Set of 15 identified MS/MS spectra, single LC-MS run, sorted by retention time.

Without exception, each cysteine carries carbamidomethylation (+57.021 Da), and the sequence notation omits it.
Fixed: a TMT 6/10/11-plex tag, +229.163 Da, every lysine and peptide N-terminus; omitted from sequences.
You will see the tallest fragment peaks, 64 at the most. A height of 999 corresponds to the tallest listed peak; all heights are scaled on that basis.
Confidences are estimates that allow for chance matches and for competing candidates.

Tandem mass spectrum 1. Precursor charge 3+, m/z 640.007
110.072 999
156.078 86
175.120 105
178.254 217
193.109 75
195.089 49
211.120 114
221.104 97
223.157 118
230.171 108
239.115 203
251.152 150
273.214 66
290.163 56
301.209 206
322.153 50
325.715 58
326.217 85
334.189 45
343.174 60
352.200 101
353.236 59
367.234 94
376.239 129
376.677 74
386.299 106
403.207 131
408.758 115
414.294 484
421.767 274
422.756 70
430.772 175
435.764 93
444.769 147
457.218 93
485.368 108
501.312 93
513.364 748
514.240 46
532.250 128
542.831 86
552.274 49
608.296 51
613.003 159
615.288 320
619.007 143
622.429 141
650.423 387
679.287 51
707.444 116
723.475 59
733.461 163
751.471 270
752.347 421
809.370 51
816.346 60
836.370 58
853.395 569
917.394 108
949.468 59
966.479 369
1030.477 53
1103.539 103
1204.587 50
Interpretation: AIVHTHLTHM(+15.99)ENNR [confident]
Peak annotations: y1 (175.120), y3 (403.207), y4 (532.250), y5 (679.287), y6 (816.346), y7 (917.394), y8 (1030.477), b1 (301.209), b2 (414.294), b3 (513.364), b4 (650.423), b4 2+ (325.715), b5 (751.471), b5 2+ (376.239), b6 2+ (444.769), b7 2+ (501.312), y4-H2O (514.240), y5-CH4SO (615.288), y6-CH4SO (752.347), y7-CH4SO (853.395), y8-CH4SO (966.479), y9-CH4SO (1103.539), y10-CH4SO (1204.587), b5-H2O (733.461), b5-H2O 2+ (367.234), b6-H2O 2+ (435.764), b8-H2O 2+ (542.831), a1 (273.214), a2 (386.299), a3 (485.368), a4 (622.429), a5 (723.475), int HT-CO (211.120), int HT-H2O (221.104), int HL-CO (223.157), int HT (239.115), int HL (251.152), int THL-H2O (334.189), int THL (352.200), imm H (110.072), cleaved tag (230.171)

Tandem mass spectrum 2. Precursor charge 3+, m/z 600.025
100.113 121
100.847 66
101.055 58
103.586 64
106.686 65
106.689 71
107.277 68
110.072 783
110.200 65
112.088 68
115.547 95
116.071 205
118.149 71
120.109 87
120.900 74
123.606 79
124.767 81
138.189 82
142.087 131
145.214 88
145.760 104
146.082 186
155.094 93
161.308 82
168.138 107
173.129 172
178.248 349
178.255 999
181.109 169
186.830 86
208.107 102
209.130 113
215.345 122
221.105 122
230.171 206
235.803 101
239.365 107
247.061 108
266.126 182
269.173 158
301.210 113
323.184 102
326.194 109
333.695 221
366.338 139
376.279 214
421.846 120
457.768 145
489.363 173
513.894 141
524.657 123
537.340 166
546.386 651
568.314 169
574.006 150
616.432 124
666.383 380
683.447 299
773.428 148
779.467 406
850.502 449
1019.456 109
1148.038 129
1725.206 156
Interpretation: AVHELAHQHGIK [confident]
Peak annotations: y1 (376.279), y2 (489.363), y3 (546.386), y4 (683.447), b1 (301.210), b3 (537.340), b3 2+ (269.173), b4 (666.383), b4 2+ (333.695), b5 (779.467), b6 (850.502), imm H (110.072), cleaved tag (230.171)

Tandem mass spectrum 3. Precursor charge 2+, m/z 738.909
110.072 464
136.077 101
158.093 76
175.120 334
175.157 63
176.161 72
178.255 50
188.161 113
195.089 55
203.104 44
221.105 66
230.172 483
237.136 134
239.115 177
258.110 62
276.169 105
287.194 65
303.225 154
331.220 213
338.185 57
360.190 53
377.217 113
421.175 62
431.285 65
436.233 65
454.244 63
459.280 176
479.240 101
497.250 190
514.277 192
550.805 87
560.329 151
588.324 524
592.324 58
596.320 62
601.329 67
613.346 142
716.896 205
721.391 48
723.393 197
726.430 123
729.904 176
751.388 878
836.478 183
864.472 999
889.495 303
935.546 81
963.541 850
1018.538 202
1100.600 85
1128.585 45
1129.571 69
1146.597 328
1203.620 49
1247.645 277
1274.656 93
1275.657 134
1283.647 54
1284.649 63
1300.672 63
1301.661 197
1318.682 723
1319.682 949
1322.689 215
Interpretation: TQEYIVHTTR [confident]
Peak annotations: y1 (175.120), y2 (276.169), y3 (377.217), y4 (514.277), y5 (613.346), y6 (726.430), y7 (889.495), y8 (1018.538), y9 (1146.597), b1 (331.220), b2 (459.280), b3 (588.324), b4 (751.388), b5 (864.472), b6 (963.541), b7 (1100.600), b7 2+ (550.805), b8 2+ (601.329), y1-NH3 (158.093), y3-NH3 (360.190), y4-NH3 (497.250), y5-NH3 (596.320), y9-H2O (1128.585), y9-NH3 (1129.571), b8-H2O 2+ (592.324), a1 (303.225), a2 (431.285), a3 (560.329), a4 (723.393), a5 (836.478), a6 (935.546), p-H2O 2+ (729.904), int TT (203.104), int HT-H2O (221.105), int VH (237.136), int HT (239.115), int QE (258.110), int VHT (338.185), int QEY (421.175), imm H (110.072), imm Y (136.077), cleaved tag (230.172)

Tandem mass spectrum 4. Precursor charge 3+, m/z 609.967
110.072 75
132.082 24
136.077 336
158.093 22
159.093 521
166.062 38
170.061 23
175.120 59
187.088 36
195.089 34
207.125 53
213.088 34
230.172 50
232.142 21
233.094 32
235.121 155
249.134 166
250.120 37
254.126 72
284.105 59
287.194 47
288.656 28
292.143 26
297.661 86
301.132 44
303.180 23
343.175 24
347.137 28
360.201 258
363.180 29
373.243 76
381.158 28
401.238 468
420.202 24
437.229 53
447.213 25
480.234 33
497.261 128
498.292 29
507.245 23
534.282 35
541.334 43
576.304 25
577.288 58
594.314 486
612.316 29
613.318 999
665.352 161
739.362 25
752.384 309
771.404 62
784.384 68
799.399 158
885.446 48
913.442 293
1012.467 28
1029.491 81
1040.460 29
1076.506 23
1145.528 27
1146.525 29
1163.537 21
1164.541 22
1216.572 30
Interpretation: GNPDWNYSAPHGAGR [confident]
Peak annotations: y1 (175.120), y2 (232.142), y3 (303.180), y4 (360.201), y5 (497.261), y5 2+ (249.134), y6 (594.314), y6 2+ (297.661), y7 (665.352), y8 (752.384), y10 (1029.491), b1 (287.194), b2 (401.238), b3 (498.292), b4 (613.318), b5 (799.399), b6 (913.442), b7 (1076.506), b8 (1163.537), y1-NH3 (158.093), y4-NH3 (343.175), y5-NH3 (480.234), y6-NH3 (577.288), y10-NH3 (1012.467), b8-H2O (1145.528), b9-H2O (1216.572), a2 (373.243), a5 (771.404), a6 (885.446), int HG (195.089), int PH-CO (207.125), int PD (213.088), int PH (235.121), int PHG (292.143), int WN (301.132), int APHG (363.180), int PHGAG (420.202), imm H (110.072), imm Y (136.077), imm W (159.093), cleaved tag (230.172), b8-H2O isotope (1146.525), b8 isotope (1164.541)

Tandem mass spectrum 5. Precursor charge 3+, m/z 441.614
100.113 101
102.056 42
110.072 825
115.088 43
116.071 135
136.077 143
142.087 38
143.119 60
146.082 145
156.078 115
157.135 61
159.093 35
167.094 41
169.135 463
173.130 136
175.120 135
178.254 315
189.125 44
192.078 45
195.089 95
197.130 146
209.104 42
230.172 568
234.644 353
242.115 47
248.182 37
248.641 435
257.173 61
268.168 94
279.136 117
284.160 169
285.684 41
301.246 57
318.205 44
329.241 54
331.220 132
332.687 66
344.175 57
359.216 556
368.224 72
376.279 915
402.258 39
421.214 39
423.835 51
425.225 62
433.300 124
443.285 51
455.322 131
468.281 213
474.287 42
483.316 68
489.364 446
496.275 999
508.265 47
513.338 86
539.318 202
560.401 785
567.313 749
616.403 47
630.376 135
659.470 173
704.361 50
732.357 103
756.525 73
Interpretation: EHAPVAIK [confident]
Peak annotations: y1 (376.279), y2 (489.364), y3 (560.401), y4 (659.470), y5 (756.525), b1 (359.216), b2 (496.275), b2 2+ (248.641), b3 (567.313), b3 2+ (284.160), b4 2+ (332.687), b7 2+ (474.287), a1 (331.220), a2 (468.281), a3 (539.318), int PV-CO (169.135), int PV (197.130), int HA (209.104), int APV (268.168), imm E (102.056), imm H (110.072), cleaved tag (230.172)

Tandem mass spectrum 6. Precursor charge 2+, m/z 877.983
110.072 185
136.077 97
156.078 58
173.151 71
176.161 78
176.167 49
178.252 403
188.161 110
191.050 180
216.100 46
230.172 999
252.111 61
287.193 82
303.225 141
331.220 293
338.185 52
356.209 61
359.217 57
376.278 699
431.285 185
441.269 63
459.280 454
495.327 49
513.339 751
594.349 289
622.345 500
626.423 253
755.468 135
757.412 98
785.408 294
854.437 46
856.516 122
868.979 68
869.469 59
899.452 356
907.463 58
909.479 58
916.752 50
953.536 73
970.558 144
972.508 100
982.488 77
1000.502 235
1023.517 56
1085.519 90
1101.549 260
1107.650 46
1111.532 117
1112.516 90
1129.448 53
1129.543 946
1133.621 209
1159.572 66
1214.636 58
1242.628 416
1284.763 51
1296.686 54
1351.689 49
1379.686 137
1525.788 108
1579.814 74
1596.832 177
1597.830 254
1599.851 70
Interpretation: TQYYNTEIHK [confident]
Peak annotations: y1 (376.278), y2 (513.339), y3 (626.423), y4 (755.468), y5 (856.516), y6 (970.558), y7 (1133.621), y8 (1296.686), b1 (331.220), b2 (459.280), b3 (622.345), b4 (785.408), b5 (899.452), b6 (1000.502), b7 (1129.543), b8 (1242.628), b9 (1379.686), y2-H2O (495.327), y6-NH3 (953.536), b2-H2O (441.269), b6-H2O (982.488), b7-H2O (1111.532), b7-NH3 (1112.516), a1 (303.225), a2 (431.285), a3 (594.349), a4 (757.412), a6 (972.508), a7 (1101.549), a8 (1214.636), a9 (1351.689), p-H2O 2+ (868.979), p-NH3 2+ (869.469), int NT (216.100), imm H (110.072), imm Y (136.077), cleaved tag (230.172)

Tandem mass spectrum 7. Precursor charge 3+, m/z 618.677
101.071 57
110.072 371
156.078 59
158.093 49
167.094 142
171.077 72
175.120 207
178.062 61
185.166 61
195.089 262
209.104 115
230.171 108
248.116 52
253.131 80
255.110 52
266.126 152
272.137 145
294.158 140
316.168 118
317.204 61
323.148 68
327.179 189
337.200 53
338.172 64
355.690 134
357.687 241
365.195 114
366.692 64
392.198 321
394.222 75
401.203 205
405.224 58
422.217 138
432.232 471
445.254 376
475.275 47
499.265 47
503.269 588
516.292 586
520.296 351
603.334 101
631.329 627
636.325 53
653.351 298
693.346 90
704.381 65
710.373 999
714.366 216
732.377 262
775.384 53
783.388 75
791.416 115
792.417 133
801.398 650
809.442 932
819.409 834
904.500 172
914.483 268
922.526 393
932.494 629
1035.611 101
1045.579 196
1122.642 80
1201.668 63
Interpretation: SDAQTSLIVGHAGVNR [confident]
Peak annotations: y1 (175.120), y4 (445.254), y5 (516.292), y6 (653.351), y6 2+ (327.179), y7 (710.373), y7 2+ (355.690), y8 (809.442), y8 2+ (405.224), y9 (922.526), y10 (1035.611), y11 (1122.642), b1 (317.204), b2 (432.232), b3 (503.269), b4 (631.329), b5 (732.377), b6 (819.409), b7 (932.494), b8 (1045.579), b10 (1201.668), y1-NH3 (158.093), y2-NH3 (272.137), y5-NH3 (499.265), y6-NH3 (636.325), y7-NH3 (693.346), y8-NH3 (792.417), b5-H2O (714.366), b6-H2O (801.398), b7-H2O (914.483), a3 (475.275), a4 (603.334), a5 (704.381), a6 (791.416), a7 (904.500), int GH-CO (167.094), int GH (195.089), int HA (209.104), int GHA (266.126), int VGH (294.158), int GHAG (323.148), int VGHA (365.195), imm Q (101.071), imm H (110.072), cleaved tag (230.171)

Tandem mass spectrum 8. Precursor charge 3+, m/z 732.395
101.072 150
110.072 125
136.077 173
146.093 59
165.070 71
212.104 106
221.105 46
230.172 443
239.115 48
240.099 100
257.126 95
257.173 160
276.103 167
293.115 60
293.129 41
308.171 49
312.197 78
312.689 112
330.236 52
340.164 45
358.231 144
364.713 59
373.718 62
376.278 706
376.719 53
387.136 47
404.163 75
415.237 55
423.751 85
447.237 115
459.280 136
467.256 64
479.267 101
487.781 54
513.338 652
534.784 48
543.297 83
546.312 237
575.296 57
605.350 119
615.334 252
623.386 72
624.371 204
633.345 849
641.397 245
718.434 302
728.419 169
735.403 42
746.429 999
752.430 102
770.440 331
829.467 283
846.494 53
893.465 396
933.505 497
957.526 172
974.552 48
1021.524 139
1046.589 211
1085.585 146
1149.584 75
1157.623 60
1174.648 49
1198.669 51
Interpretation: QTSSIM(+15.99)QQLYEQHK [confident]
Peak annotations: y1 (376.278), y2 (513.338), y2 2+ (257.173), y3 (641.397), y4 (770.440), y5 (933.505), y5 2+ (467.256), y6 (1046.589), y7 (1174.648), b1 (358.231), b2 (459.280), b3 (546.312), b4 (633.345), b5 (746.429), b6 (893.465), b7 (1021.524), b8 (1149.584), y3-H2O (623.386), y3-NH3 (624.371), y3-NH3 2+ (312.689), y4-H2O (752.430), y4-H2O 2+ (376.719), y7-NH3 (1157.623), b4-H2O (615.334), b5-H2O (728.419), b6-CH4SO (829.467), b7-CH4SO (957.526), b8-CH4SO (1085.585), b9-CH4SO (1198.669), a1 (330.236), a4 (605.350), a5 (718.434), int QQ (257.126), int M(+15.99)Q (276.103), int YE (293.115), int M(+15.99)QQ (404.163), imm Q (101.072), imm H (110.072), imm Y (136.077), cleaved tag (230.172)

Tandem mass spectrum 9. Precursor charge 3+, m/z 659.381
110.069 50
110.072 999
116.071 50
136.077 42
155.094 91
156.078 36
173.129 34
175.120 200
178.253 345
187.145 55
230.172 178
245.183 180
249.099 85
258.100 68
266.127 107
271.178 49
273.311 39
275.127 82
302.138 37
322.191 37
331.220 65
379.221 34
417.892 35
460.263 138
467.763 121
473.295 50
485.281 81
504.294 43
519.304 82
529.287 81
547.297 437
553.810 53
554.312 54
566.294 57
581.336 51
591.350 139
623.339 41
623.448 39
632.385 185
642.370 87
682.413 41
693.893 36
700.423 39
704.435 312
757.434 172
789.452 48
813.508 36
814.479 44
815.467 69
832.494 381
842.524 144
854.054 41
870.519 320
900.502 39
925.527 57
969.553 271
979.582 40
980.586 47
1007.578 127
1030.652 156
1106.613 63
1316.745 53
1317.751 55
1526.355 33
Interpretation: TESIPLHHQLTTTLR [confident]
Peak annotations: y1 (175.120), y5 (591.350), y6 (704.435), y7 (832.494), y8 (969.553), y8 2+ (485.281), y9 (1106.613), y9 2+ (553.810), y11 (1316.745), b1 (331.220), b2 (460.263), b3 (547.297), b5 (757.434), b6 (870.519), b7 (1007.578), b7 2+ (504.294), y2-NH3 (271.178), y7-H2O (814.479), y7-NH3 (815.467), b3-H2O (529.287), b4-H2O (642.370), a3 (519.304), a6 (842.524), a7 (979.582), int HQ (266.127), int HH (275.127), imm H (110.072), cleaved tag (230.172), y9 2+ isotope (554.312), a7 isotope (980.586), y11 isotope (1317.751)

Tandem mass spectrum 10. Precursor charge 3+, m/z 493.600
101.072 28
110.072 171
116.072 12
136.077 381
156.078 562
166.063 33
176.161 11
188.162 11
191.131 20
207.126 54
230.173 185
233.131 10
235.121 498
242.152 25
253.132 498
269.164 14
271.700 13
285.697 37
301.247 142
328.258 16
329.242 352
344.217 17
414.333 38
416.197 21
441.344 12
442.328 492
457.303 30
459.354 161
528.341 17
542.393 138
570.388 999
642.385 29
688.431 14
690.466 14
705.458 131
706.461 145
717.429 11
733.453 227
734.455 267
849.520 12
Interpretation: NLANLACSHHI [probable]
Peak annotations: y2 (269.164), b1 (344.217), b2 (457.303), b3 (528.341), b4 (642.385), imm H (110.072), cleaved tag (230.173)

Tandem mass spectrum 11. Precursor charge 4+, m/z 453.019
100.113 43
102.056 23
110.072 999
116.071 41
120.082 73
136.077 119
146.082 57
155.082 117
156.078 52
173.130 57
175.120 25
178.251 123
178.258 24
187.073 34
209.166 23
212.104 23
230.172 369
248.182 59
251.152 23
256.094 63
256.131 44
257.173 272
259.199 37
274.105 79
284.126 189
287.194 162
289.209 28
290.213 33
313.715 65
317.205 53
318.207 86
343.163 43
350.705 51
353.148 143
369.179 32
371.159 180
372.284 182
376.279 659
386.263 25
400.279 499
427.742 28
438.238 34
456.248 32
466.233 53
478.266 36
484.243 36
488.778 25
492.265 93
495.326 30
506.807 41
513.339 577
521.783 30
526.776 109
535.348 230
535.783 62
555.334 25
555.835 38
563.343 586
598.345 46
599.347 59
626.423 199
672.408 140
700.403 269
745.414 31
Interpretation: GLYHPGESILHK [confident]
Peak annotations: y1 (376.279), y2 (513.339), y2 2+ (257.173), y3 (626.423), y3 2+ (313.715), y7 2+ (506.807), y8 2+ (555.334), b1 (287.194), b2 (400.279), b3 (563.343), b4 (700.403), b4 2+ (350.705), b6 2+ (427.742), b7 2+ (492.265), b8 2+ (535.783), y2-H2O (495.326), b8-H2O 2+ (526.776), a1 (259.199), a2 (372.284), a3 (535.348), a4 (672.408), int PG (155.082), int GE (187.073), int LH (251.152), int GES-H2O (256.094), int GES (274.105), int PGE (284.126), int PGES (371.159), int PGESI (484.243), imm E (102.056), imm H (110.072), imm Y (136.077), cleaved tag (230.172)

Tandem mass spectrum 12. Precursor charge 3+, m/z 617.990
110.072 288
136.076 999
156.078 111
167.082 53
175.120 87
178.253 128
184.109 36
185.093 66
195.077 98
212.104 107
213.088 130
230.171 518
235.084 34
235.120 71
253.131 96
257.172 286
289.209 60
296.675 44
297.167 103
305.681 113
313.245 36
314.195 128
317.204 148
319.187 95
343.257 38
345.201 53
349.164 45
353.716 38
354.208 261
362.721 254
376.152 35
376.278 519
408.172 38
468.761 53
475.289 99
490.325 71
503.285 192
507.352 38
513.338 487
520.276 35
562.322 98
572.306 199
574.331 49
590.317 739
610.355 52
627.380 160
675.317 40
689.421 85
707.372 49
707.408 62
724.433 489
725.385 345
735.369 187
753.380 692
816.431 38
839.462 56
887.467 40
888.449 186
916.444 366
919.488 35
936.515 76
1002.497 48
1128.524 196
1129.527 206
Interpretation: SWSYYPDPNHK [confident]
Peak annotations: y1 (376.278), y2 (513.338), y2 2+ (257.172), y3 (627.380), y3 2+ (314.195), y4 (724.433), y4 2+ (362.721), y5 (839.462), y6 (936.515), y6 2+ (468.761), b1 (317.204), b2 (503.285), b3 (590.317), b4 (753.380), b5 (916.444), b7 (1128.524), y3-NH3 (610.355), y3-NH3 2+ (305.681), y4-NH3 (707.408), y4-NH3 2+ (354.208), y6-NH3 (919.488), b3-H2O (572.306), b4-H2O (735.369), a1 (289.209), a2 (475.289), a3 (562.322), a4 (725.385), a5 (888.449), int PN-CO (184.109), int PD-CO (185.093), int PN (212.104), int PD (213.088), int PNH (349.164), int YPD (376.152), imm H (110.072), imm Y (136.076), cleaved tag (230.171), b7 isotope (1129.527)

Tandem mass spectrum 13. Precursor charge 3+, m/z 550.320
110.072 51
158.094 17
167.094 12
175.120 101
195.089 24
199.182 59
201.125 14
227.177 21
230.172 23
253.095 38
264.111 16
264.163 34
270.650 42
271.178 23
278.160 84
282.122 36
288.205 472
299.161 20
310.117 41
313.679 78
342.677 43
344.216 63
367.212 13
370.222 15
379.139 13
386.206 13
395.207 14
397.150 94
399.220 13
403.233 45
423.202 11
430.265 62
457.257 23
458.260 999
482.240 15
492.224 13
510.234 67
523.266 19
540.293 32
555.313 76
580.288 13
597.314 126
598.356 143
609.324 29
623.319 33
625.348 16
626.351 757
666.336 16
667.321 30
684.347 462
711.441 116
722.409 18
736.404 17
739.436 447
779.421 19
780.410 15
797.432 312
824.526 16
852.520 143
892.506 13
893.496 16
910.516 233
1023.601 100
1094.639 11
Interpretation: NNPAILISGHDLR [confident]
Peak annotations: y1 (175.120), y2 (288.205), y3 (403.233), y4 (540.293), y4 2+ (270.650), y5 (597.314), y5 2+ (299.161), y6 (684.347), y6 2+ (342.677), y7 (797.432), y7 2+ (399.220), y8 (910.516), y9 (1023.601), y10 (1094.639), b1 (344.216), b2 (458.260), b3 (555.313), b4 (626.351), b5 (739.436), b6 (852.520), y1-NH3 (158.094), y2-NH3 (271.178), y3-NH3 (386.206), y4-NH3 (523.266), y5-NH3 (580.288), y6-H2O (666.336), y6-NH3 (667.321), y7-H2O (779.421), y7-NH3 (780.410), y8-H2O (892.506), y8-NH3 (893.496), b4-NH3 (609.324), b5-NH3 (722.409), a2 (430.265), a4 (598.356), a5 (711.441), a6 (824.526), int GH-CO (167.094), int GH (195.089), int IL-CO (199.182), int IS (201.125), int IL (227.177), int HD (253.095), int SGH-H2O (264.111), int SGH (282.122), int GHD (310.117), int ISGH (395.207), int SGHD (397.150), int GHDL (423.202), imm H (110.072), cleaved tag (230.172)

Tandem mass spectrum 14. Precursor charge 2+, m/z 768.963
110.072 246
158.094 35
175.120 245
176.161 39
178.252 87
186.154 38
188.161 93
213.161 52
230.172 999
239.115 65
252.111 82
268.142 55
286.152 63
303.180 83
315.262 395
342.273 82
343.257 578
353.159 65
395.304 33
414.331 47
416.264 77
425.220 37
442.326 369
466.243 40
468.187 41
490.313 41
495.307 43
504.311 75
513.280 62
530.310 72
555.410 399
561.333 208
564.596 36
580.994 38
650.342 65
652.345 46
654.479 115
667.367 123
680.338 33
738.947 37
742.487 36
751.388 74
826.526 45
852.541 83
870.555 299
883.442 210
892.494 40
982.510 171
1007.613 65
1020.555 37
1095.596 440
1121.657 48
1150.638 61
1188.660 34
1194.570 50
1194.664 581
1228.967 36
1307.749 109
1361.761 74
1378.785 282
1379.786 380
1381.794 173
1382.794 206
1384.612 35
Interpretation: IVLVDTHNLQR [confident]
Peak annotations: y1 (175.120), y2 (303.180), y3 (416.264), y4 (530.310), y5 (667.367), y7 (883.442), y8 (982.510), y9 (1095.596), y10 (1194.664), b1 (343.257), b2 (442.326), b3 (555.410), b4 (654.479), b6 (870.555), b7 (1007.613), b7 2+ (504.311), b8 (1121.657), b8 2+ (561.333), y1-NH3 (158.094), y2-NH3 (286.152), y4-NH3 (513.280), y5-NH3 (650.342), y6-NH3 (751.388), b6-H2O (852.541), b7-H2O 2+ (495.307), a1 (315.262), a2 (414.331), int VL (213.161), int TH (239.115), int HN (252.111), int THN (353.159), int THNL (466.243), int DTHN (468.187), imm H (110.072), cleaved tag (230.172)

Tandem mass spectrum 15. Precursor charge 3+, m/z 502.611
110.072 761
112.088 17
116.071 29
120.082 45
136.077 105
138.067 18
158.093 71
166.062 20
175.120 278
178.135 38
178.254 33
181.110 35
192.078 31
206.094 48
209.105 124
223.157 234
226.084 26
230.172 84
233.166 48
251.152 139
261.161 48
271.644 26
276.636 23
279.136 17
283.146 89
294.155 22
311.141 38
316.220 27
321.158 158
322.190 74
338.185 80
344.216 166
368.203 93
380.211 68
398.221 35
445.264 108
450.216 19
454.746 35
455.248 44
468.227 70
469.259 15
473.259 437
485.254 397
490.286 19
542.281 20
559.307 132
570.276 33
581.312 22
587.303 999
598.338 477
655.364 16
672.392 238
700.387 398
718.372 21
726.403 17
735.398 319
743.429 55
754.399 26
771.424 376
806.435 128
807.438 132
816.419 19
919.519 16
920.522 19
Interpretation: NENLAHIFYR [confident]
Peak annotations: y1 (175.120), y2 (338.185), y3 (485.254), y4 (598.338), y5 (735.398), y5 2+ (368.203), y6 (806.435), y7 (919.519), b1 (344.216), b2 (473.259), b3 (587.303), b4 (700.387), b5 (771.424), b6 2+ (454.746), y1-NH3 (158.093), y2-NH3 (321.158), y3-NH3 (468.227), y4-NH3 (581.312), y5-NH3 (718.372), b2-H2O (455.248), b3-NH3 (570.276), b5-NH3 (754.399), a1 (316.220), a2 (445.264), a3 (559.307), a4 (672.392), a5 (743.429), int AH-CO (181.110), int AH (209.105), int HI-CO (223.157), int IF-CO (233.166), int HI (251.152), int IF (261.161), int FY-CO (283.146), int FY (311.141), int LAH (322.190), int HIF (398.221), int AHIF (469.259), imm H (110.072), imm R-NH3 (112.088), imm F (120.082), imm Y (136.077), cleaved tag (230.172), y6 isotope (807.438), y7 isotope (920.522)

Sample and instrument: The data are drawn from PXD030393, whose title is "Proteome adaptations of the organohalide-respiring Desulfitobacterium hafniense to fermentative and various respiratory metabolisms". Sample: Desulfitobacterium hafniense DCB-2. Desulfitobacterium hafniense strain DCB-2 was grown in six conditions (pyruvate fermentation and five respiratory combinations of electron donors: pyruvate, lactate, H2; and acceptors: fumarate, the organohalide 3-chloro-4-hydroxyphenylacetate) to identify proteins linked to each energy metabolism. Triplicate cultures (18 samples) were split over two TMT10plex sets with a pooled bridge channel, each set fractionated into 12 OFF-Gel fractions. Conditions of this sample: strain: DCB-2; material: cells; extract: OFF-Gel peptide fraction; fraction: 10. Digest: trypsin. Spectra were acquired by HCD fragmentation; the instrument was Orbitrap Fusion Lumos.